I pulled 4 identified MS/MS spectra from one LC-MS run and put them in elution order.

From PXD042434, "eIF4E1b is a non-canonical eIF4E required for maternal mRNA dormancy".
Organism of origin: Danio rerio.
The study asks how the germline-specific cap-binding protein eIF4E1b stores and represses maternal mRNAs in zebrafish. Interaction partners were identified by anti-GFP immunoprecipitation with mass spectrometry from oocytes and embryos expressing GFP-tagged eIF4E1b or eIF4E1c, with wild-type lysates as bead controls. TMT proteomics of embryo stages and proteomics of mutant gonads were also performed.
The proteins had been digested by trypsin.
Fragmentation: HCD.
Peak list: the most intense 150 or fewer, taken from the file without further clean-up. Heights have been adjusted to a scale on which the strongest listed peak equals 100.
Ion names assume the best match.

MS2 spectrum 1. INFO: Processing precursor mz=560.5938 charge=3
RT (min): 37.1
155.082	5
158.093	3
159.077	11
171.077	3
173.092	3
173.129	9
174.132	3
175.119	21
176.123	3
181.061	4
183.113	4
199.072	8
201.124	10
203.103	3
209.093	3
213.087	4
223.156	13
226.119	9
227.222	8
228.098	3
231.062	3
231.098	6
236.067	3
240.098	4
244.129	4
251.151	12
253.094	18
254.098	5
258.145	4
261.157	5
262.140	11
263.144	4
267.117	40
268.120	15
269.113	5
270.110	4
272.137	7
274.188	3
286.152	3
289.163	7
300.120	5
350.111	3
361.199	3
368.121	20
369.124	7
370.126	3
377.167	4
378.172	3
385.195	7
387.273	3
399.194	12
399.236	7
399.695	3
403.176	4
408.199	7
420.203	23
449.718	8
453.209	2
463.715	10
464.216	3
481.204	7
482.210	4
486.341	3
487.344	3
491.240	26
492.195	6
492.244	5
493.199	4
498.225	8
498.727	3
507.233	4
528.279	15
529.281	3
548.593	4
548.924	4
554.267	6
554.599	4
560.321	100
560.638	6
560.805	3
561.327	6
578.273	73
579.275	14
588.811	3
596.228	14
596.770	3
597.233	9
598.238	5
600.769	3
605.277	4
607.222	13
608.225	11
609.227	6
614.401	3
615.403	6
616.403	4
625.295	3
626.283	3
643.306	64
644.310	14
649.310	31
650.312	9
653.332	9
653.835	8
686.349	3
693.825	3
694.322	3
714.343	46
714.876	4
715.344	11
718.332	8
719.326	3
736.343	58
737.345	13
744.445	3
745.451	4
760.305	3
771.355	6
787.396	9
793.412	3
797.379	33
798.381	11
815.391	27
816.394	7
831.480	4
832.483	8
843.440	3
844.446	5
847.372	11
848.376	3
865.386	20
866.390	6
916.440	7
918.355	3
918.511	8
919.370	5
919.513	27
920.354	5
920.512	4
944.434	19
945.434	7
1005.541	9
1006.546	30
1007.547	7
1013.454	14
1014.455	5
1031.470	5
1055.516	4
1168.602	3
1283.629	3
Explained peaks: y1 +R at 175.119; y2 +N at 289.163; y3 +M at 420.203; y4 +A at 491.240; y5 +S at 578.273; y6 +A at 649.310; y7 +S at 736.343; y8 +E at 865.386; b2 +RE at 286.152; b3 +L at 399.236; b4 +E at 528.279; b5 +D at 643.306; b6 +A at 714.343; b7 +T at 815.391; b7 2+ at 408.199; b8 +E at 944.434; b9 +S at 1031.470; y1-NH3 at 158.093; y2-NH3 at 272.137; y3-NH3 at 403.176; y7-H2O at 718.332; y8-H2O at 847.372; b5-H2O at 625.295; b5-NH3 at 626.283; b7-H2O at 797.379; b7-H2O 2+ at 399.194; b8-H2O 2+ at 463.715; b9-H2O at 1013.454; b9-H2O 2+ at 507.233; a6 at 686.349; a7 at 787.396; a8 at 916.440; int(AT-H2O) at 155.082; int(SA) at 159.077; int(AT) at 173.092; int(TE-CO) at 203.103; int(TE-H2O) at 213.087; int(TE) at 231.098; y1 M+1 at 176.123; b7-H2O 2+ M+1 at 399.695; b8-H2O 2+ M+1 at 464.216; y4 M+1 at 492.244; b4 M+1 at 529.281; y5 M+1 at 579.275; b5 M+1 at 644.310; y6 M+1 at 650.312; b6 M+1 at 715.344; y7 M+1 at 737.345; b7-H2O M+1 at 798.381; b7 M+1 at 816.394; y8-H2O M+1 at 848.376; y8 M+1 at 866.390; b8 M+1 at 945.434; b9-H2O M+1 at 1014.455
Match: RELEDATESASAMNR, 99%
Apparently also in the isolation window: ISSSEQVIVR (2+), giving b2 at 201.124; y2 at 274.188; y3 at 387.273; y4 at 486.341; y5 at 614.401; b8 at 844.446

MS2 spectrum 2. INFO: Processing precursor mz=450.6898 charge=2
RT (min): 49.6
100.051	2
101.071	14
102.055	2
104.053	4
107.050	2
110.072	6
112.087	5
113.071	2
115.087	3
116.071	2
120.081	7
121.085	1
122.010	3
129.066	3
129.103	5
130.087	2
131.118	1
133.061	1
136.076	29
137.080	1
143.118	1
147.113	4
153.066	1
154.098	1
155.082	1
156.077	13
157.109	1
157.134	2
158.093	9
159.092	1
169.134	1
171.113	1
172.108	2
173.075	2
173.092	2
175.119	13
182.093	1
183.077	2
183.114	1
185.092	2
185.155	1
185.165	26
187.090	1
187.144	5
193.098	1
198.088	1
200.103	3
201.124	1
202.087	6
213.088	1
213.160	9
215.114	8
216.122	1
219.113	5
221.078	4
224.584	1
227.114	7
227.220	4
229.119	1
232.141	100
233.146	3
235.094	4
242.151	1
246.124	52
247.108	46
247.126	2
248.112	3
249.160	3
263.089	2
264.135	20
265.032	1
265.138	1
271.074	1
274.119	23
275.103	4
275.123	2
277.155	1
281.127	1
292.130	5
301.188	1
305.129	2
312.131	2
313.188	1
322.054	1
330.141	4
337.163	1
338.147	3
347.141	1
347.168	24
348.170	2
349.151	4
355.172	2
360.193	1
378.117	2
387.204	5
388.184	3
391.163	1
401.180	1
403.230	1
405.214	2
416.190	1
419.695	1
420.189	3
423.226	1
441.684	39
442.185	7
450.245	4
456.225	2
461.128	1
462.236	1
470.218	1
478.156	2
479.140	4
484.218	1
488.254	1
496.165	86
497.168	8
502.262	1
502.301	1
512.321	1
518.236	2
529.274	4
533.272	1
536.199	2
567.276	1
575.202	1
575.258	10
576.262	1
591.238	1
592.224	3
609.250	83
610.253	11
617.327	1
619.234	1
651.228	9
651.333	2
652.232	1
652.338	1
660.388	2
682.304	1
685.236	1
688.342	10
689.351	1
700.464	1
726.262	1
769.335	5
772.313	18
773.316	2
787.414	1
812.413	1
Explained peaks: y1 +R at 175.119; y2 +G at 232.141; y3 +D at 347.168; y4 +C[+45.9877] at 496.165; y5 +L at 609.250; y5 2+ at 305.129; y6 +Y at 772.313; b2 +QY at 292.130; b3 +L at 405.214; b6 +C[+45.9877]DG at 726.262; y1-H2O at 157.109; y1-NH3 at 158.093; y2-NH3 at 215.114; y3-NH3 at 330.141; y4-H2O at 478.156; y4-NH3 at 479.140; y5-H2O at 591.238; y5-NH3 at 592.224; b2-H2O at 274.119; b2-NH3 at 275.103; b3-H2O at 387.204; b3-NH3 at 388.184; b4-H2O at 536.199; b5-H2O at 651.228; a1 at 101.071; a2 at 264.135; parent-H2O 2+ at 441.684; int(LC[+45.9877]-CO) at 235.094; int(YL-CO) at 249.160; int(LC[+45.9877]) at 263.089; int(C[+45.9877]D) at 265.032; int(YL) at 277.155; int(C[+45.9877]DG) at 322.054; int(LC[+45.9877]D) at 378.117; R-NH3 immonium at 112.087; Y immonium at 136.076; Y immonium M+1 at 137.080; y2 M+1 at 233.146; a2 M+1 at 265.138; b2-H2O M+1 at 275.123; y3 M+1 at 348.170; parent-H2O 2+ M+1 at 442.185; y4 M+1 at 497.168; y5 M+1 at 610.253; b5-H2O M+1 at 652.232; y6 M+1 at 773.316
Match: QYLC[+45.9877]DGR, 90%

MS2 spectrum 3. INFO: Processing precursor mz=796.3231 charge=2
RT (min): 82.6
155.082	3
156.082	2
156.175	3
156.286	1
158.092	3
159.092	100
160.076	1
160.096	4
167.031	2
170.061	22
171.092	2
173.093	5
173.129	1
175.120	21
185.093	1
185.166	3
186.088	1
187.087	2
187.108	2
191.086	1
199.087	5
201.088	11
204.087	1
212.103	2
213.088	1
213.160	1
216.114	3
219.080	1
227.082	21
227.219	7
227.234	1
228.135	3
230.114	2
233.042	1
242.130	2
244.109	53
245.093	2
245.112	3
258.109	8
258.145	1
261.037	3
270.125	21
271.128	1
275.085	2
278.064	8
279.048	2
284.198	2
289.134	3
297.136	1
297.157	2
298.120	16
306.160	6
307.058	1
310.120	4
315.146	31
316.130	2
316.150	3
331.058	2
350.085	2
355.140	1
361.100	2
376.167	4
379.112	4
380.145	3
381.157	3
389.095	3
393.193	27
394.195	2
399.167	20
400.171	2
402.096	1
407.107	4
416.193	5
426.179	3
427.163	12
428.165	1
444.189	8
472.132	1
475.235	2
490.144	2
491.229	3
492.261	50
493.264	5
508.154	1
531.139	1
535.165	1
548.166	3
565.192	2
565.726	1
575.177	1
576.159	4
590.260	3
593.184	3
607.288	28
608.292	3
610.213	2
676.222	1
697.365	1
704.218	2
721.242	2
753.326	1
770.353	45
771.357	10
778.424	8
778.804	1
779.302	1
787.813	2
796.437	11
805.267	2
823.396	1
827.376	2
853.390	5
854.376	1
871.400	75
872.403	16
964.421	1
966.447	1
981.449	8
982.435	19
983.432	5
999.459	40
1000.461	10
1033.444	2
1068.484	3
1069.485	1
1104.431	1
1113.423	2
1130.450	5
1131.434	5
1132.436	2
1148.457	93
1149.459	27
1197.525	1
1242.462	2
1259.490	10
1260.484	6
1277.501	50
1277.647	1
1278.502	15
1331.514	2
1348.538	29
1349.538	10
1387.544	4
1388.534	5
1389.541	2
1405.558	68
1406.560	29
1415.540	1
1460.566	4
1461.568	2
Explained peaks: y1 +R at 175.120; y2 +M at 306.160; y3 +S at 393.193; y4 +V at 492.261; y5 +D at 607.288; y6 +Y at 770.353; y7 +T at 871.400; y8 +Q at 999.459; y9 +C[+45.9877] at 1148.457; y10 +E at 1277.501; y11 +A at 1348.538; y12 +G at 1405.558; b2 +WG at 244.109; b3 +A at 315.146; b4 +E at 444.189; b5 +C[+45.9877] at 593.184; b6 +Q at 721.242; y1-NH3 at 158.092; y2-NH3 at 289.134; y3-NH3 at 376.167; y4-NH3 at 475.235; y5-NH3 at 590.260; y6-NH3 at 753.326; y7-H2O at 853.390; y7-NH3 at 854.376; y8-H2O at 981.449; y8-NH3 at 982.435; y8-H2O 2+ at 491.229; y9-H2O at 1130.450; y9-NH3 at 1131.434; y9-H2O 2+ at 565.726; y10-H2O at 1259.490; y11-NH3 at 1331.514; y12-H2O at 1387.544; y12-NH3 at 1388.534; b3-H2O at 297.136; b4-H2O at 426.179; b5-H2O at 575.177; b6-NH3 at 704.218; b7-NH3 at 805.267; a2 at 216.114; a4 at 416.193; a5 at 565.192; parent-NH3 2+ at 787.813; int(AE-CO) at 173.093; int(VS) at 187.108; int(SM-CO) at 191.086; int(AE) at 201.088; int(QT-H2O) at 212.103; int(SM) at 219.080; int(QT) at 230.114; int(GAE) at 258.109; int(EC[+45.9877]-H2O) at 261.037; int(C[+45.9877]Q) at 278.064; int(EC[+45.9877]) at 279.048; int(AEC[+45.9877]) at 350.085; int(C[+45.9877]QT-H2O) at 361.100; int(C[+45.9877]QT) at 379.112; int(TYD) at 380.145; int(EC[+45.9877]Q-H2O) at 389.095; int(EC[+45.9877]Q) at 407.107; int(EC[+45.9877]QT) at 508.154; W immonium at 159.092; W immonium M+1 at 160.096; b2 M+1 at 245.112; b3 M+1 at 316.150; y3 M+1 at 394.195; y4 M+1 at 493.264; y5 M+1 at 608.292; y6 M+1 at 771.357; y7 M+1 at 872.403; y8-NH3 M+1 at 983.432; y8 M+1 at 1000.461; y9-NH3 M+1 at 1132.436; y9 M+1 at 1149.459; y10-H2O M+1 at 1260.484; y10 M+1 at 1278.502; y11 M+1 at 1349.538; y12-NH3 M+1 at 1389.541; y12 M+1 at 1406.560
Match: WGAEC[+45.9877]QTYDVSMR, 90%

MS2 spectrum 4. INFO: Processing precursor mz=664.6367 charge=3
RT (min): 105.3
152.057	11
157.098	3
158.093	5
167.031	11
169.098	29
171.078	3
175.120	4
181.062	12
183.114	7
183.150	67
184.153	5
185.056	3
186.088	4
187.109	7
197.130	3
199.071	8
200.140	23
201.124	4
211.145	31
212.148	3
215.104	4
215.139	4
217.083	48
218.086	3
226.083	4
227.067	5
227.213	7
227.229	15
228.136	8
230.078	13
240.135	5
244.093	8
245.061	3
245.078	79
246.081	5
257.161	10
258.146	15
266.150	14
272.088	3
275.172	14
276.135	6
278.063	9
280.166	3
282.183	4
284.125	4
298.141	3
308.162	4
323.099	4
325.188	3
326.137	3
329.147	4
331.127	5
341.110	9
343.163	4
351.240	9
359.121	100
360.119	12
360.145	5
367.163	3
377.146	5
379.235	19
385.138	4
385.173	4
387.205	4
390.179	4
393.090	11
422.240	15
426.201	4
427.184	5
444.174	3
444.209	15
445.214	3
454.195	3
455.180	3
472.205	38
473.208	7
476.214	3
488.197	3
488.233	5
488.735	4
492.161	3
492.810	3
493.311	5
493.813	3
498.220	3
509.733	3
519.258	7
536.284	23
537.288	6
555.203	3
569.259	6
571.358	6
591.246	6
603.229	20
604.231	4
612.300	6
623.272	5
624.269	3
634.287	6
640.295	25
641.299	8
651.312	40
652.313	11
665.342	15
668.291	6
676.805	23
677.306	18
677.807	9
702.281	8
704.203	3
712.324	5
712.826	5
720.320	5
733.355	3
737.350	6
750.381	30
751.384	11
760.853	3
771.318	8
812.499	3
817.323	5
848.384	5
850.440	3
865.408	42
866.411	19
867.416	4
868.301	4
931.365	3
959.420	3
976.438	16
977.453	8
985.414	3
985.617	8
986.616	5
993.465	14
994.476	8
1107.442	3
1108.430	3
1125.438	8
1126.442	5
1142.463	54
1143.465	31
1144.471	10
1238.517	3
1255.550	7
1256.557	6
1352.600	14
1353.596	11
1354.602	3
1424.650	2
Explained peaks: y2 +QK at 275.172; y3 +F at 422.240; y4 +N at 536.284; y5 +D at 651.312; y6 +V at 750.381; y7 +D at 865.408; y8 +Q at 993.465; y9 +C[+45.9877] at 1142.463; y10 +I at 1255.550; y11 +P at 1352.600; y11 2+ at 676.805; y12 2+ +A at 712.324; y13 2+ +P at 760.853; b2 +DE at 245.078; b3 +N at 359.121; b4 +L at 472.205; b5 +P at 569.259; b6 +A at 640.295; b7 +P at 737.350; b8 +I at 850.440; y2-H2O at 257.161; y2-NH3 at 258.146; y4-NH3 at 519.258; y5-NH3 at 634.287; y6-NH3 at 733.355; y7-NH3 at 848.384; y8-NH3 at 976.438; y8-H2O 2+ at 488.233; y9-NH3 at 1125.438; y10-NH3 at 1238.517; y11-NH3 2+ at 668.291; b2-H2O at 227.067; b3-H2O at 341.110; b4-H2O at 454.195; b4-NH3 at 455.180; b6-NH3 at 623.272; b7-NH3 at 720.320; a2 at 217.083; a3 at 331.127; a4 at 444.209; a6 at 612.300; int(PA) at 169.098; int(LP-CO) at 183.150; int(DV-CO) at 187.109; int(NL-CO) at 200.140; int(LP) at 211.145; int(DV) at 215.104; int(EN-H2O) at 226.083; int(NL) at 228.136; int(DN) at 230.078; int(EN) at 244.093; int(PAP) at 266.150; int(FQ) at 276.135; int(C[+45.9877]Q) at 278.063; int(LPA) at 282.183; int(NLP) at 325.188; int(VDN) at 329.147; int(QDV) at 343.163; int(PIC[+45.9877]) at 360.145; int(DNF) at 377.146; int(LPAP) at 379.235; int(NFQ) at 390.179; int(C[+45.9877]QD) at 393.090; int(DVDN) at 444.174; int(VDNF) at 476.214; int(PIC[+45.9877]Q) at 488.197; int(C[+45.9877]QDV) at 492.161; int(PIC[+45.9877]QD) at 603.229; int(LP-CO) M+1 at 184.153; int(LP) M+1 at 212.148; a2 M+1 at 218.086; b2 M+1 at 246.081; a4 M+1 at 445.214; b4 M+1 at 473.208; y8-H2O 2+ M+1 at 488.735; y4 M+1 at 537.288; int(PIC[+45.9877]QD) M+1 at 604.231; b6 M+1 at 641.299; y5 M+1 at 652.313; y11 2+ M+1 at 677.306; y11 2+ M+2 at 677.807; y12 2+ M+1 at 712.826; y6 M+1 at 751.384; y7 M+1 at 866.411; y7 M+2 at 867.416; y8 M+1 at 994.476; y9-NH3 M+1 at 1126.442; y9 M+1 at 1143.465; y9 M+2 at 1144.471; y10 M+1 at 1256.557; y11 M+1 at 1353.596; y11 M+2 at 1354.602
Match: DENLPAPIC[+45.9877]QDVDNFQK, 90%